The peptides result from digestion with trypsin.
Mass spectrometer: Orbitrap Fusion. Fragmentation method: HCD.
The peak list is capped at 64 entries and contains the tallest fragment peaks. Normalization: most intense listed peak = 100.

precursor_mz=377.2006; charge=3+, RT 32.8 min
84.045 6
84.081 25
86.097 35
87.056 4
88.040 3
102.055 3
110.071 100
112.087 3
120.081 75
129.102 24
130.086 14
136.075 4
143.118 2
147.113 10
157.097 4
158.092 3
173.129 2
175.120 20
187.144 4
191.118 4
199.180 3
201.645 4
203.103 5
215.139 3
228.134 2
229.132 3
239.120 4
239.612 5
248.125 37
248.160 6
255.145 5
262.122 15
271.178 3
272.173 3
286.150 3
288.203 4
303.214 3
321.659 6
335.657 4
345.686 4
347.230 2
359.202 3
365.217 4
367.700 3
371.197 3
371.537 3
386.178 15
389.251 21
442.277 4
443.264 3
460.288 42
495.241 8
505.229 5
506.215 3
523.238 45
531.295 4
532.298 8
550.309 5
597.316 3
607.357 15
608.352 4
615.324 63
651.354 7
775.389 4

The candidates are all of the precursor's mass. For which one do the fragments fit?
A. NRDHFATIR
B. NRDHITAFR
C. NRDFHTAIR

Answer: A

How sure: high
Labelled peaks:
y1: 175.120
y2: 288.203
y3: 389.251
y4: 460.288
y5: 607.357
b3: 386.178
b4: 523.238
b4^2+: 262.122
b5^2+: 335.657
y1-17: 158.092
y2-17: 271.178
y4-18: 442.277
y4-17: 443.264
b4-18: 505.229
b4-17: 506.215
a1: 87.056
a4: 495.241
precursor-18^3+: 371.197
TI-28 internal: 187.144
TI internal: 215.139
Imm-L/I: 86.097
Imm-D: 88.040
Imm-H: 110.071
Imm-R-17: 112.087
Imm-F: 120.081